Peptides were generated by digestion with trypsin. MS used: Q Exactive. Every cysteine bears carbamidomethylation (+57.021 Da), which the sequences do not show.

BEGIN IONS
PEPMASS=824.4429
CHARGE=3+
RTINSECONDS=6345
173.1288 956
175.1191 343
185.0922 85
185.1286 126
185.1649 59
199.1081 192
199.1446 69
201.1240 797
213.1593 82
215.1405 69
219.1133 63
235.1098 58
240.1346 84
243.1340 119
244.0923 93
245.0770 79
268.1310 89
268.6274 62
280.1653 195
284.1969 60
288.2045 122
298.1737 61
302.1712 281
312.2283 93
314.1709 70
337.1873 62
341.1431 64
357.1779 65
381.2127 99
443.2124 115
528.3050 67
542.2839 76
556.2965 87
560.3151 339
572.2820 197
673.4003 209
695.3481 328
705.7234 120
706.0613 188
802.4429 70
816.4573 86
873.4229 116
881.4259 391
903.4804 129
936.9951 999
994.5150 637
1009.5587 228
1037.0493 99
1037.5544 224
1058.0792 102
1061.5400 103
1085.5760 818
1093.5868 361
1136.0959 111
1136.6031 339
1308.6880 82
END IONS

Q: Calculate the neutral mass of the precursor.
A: Neutral mass: 2470.307 Da; formula: (m/z − 1.00728) × 3.

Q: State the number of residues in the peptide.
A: Residues: 22.

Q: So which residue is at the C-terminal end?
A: The residue is arginine (R).

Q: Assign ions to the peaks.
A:
  175.1191 y1
  288.2045 y2
  560.3151 y5
  673.4003 y6
  802.4429 y7
  903.4804 y8
  1308.6880 y11
  936.9951 y16++
  1037.0493 y18++
  1085.5760 y19++
  1136.0959 y20++
  201.1240 b2
  302.1712 b3
  381.2127 b4-H2O
  173.1288 a2
  185.0922 internal PS
  199.1081 internal TP
  215.1405 internal LT
  243.1340 internal EL
  280.1653 internal VTP-H2O
  298.1737 internal VTP
  1037.5544 y18++ M+1

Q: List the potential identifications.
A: TVTPSIPPRVDYELTELGQSLR 0.99

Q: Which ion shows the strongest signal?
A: The ion y16++ accounts for m/z 936.9951: the last 16 residues (PPRVDYELTELGQSLR), charge 2+.

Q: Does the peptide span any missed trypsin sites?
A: 1; cleavage was missed after R9.

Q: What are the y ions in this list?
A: y1, y2, y5, y6, y7, y8, y11, y16, y18, y19 and y20.

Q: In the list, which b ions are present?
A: b2 and b3.